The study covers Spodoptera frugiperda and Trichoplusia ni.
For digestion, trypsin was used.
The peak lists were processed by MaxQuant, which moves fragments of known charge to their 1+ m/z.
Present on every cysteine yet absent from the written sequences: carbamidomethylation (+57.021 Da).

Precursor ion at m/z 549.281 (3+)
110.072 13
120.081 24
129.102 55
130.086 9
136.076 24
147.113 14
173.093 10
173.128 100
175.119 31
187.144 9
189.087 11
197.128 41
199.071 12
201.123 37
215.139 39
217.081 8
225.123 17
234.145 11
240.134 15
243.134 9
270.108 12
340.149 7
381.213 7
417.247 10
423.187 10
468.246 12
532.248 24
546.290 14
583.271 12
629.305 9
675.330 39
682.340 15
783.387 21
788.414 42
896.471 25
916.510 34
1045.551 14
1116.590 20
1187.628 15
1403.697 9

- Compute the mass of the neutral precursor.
  1644.821 Da. Working: subtract the proton mass 1.00728 from the m/z, then multiply by 3.

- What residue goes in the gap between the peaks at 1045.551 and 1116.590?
  Observed 71.039, residue mass 71.037, matched to alanine (A).

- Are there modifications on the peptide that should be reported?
  Nope.

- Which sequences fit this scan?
  ELDTAAEKIEELER (99%)

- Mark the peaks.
  175.119 y1 | 417.247 y3 | 546.290 y4 | 675.330 y5 | 788.414 y6 | 916.510 y7 | 1045.551 y8 | 1116.590 y9 | 1187.628 y10 | 1403.697 y12 | 243.134 b2 | 225.123 b2-H2O | 340.149 b3-H2O | 583.271 b6-H2O | 215.139 a2

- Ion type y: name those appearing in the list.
  y1, y3, y4, y5, y6, y7, y8, y9, y10 and y12.

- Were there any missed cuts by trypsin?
  Uncut after K8; total 1.

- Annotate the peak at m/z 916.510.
  The peak at m/z 916.510 is the ion y7, which here means the last 7 residues (KIEELER), charge 1+.